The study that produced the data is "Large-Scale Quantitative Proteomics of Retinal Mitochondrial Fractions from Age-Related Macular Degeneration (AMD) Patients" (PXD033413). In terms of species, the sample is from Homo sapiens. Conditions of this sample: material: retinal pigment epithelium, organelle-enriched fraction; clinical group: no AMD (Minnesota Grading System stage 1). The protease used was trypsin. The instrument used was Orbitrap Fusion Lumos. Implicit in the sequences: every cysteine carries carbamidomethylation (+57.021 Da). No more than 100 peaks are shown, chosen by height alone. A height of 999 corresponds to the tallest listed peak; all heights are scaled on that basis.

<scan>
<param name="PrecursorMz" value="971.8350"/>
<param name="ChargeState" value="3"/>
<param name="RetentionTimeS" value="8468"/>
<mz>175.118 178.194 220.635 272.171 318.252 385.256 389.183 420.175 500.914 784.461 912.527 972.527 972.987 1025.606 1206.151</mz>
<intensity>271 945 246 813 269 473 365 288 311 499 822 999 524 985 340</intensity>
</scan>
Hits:
  IEVSQSHPAM(ox)TAFCSLLLQAQSLLPR	60%
Neutral mass: 2912.483 Da
Peaks accounted for: 1025.61 = y9, 912.53 = y8, 272.17 = y2, 784.46 = y7, 385.26 = y3, 175.12 = y1